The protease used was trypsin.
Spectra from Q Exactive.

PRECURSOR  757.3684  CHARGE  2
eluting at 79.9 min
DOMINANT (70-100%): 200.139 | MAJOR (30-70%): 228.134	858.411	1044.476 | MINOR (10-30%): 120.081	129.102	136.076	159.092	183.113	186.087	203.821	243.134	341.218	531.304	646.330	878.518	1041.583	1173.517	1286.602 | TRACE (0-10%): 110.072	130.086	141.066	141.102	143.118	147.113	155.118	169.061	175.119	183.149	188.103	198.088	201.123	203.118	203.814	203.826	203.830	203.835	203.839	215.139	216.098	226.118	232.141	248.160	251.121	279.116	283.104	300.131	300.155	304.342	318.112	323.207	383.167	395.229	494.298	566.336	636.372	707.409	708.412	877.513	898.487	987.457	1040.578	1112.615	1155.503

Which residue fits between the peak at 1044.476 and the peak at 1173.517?
Measured gap 129.041 versus residue mass 129.043: a match to glutamate (E).

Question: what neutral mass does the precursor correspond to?
A neutral mass of 1512.722 Da follows from (m/z − 1.00728) × 2.

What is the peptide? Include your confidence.
NILEGEPDDWLGR (very high)

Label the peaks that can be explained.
[(175.119, "y1"), (232.141, "y2"), (531.304, "y4"), (646.330, "y5"), (858.411, "y7"), (987.457, "y8"), (1044.476, "y9"), (1173.517, "y10"), (1286.602, "y11"), (228.134, "b2"), (341.218, "b3"), (1155.503, "y10-H2O"), (323.207, "b3-H2O"), (200.139, "a2"), (215.139, "internal LE-CO"), (243.134, "internal LE"), (300.155, "internal LEG"), (159.092, "immonium W")]

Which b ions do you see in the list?
b2 and b3.

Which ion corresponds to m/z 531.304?
The annotation at m/z 531.304 is y4, which stands for the last 4 residues (WLGR), charge 1+.